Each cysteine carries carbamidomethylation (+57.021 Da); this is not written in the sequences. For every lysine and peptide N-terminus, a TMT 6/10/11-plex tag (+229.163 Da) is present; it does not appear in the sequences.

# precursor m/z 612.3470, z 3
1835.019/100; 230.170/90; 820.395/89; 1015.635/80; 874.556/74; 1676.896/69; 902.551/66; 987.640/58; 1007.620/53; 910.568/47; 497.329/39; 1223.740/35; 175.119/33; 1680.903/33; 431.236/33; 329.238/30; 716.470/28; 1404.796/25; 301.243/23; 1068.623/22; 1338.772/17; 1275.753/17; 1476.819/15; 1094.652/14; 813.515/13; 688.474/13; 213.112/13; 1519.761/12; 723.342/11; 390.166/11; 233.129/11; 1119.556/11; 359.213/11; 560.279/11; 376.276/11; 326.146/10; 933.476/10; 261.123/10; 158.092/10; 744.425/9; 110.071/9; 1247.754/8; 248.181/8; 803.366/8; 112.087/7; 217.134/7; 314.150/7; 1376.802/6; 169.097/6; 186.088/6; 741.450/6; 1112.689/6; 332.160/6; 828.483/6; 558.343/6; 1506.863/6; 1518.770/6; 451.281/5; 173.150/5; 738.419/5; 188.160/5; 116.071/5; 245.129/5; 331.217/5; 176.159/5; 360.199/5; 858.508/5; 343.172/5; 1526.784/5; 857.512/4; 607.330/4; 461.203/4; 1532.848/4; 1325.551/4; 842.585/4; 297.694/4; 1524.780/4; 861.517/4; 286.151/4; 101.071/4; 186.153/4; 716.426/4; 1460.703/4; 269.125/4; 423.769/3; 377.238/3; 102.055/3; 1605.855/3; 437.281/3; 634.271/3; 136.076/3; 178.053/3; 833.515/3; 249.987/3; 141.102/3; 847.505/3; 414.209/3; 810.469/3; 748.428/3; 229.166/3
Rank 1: EKWLPYEAGQR
Reliability: secure
PTMs: only the fixed ones
Chemical formula: C79[13C]8H133N19[15N]2O22
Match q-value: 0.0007
Protein: Desmoplakin (DSP, P15924)
Location: 2715-2725
Stretches of unproven order: none
Ion assignments: 101.071 = immonium Q, 102.055 = immonium E, 112.087 = immonium R-NH3, 136.076 = immonium Y, 158.092 = y1-NH3, 175.119 = y1, 230.170 = cleaved tag, 286.151 = y2-NH3, 331.217 = a1, 343.172 = y3-NH3, 359.213 = b1, 360.199 = y3, 390.166 = PYE internal, 414.209 = y4-NH3, 431.236 = y4, 461.203 = PYEA internal, 560.279 = y5, 688.474 = a2, 716.470 = b2, 723.342 = y6, 738.419 = b8^2+, 803.366 = y7-NH3, 820.395 = y7, 874.556 = a3, 902.551 = b3, 933.476 = y8, 987.640 = a4, 1015.635 = b4, 1112.689 = b5, 1119.556 = y9, 1247.754 = a6, 1275.753 = b6, 1376.802 = a7, 1404.796 = b7, 1476.819 = y10, 1532.848 = b9, 1835.019 = p

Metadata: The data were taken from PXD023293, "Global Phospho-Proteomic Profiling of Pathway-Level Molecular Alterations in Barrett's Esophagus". Origin (species): Homo sapiens. Sample details: material: esophageal biopsy; multiplexed: Barrett's esophagus, paired adjacent normal and non-Barrett's control biopsies. enzyme=trypsin. Spectra from Q Exactive HF-X. The software merged each recognised isotope cluster into one peak at charge 1.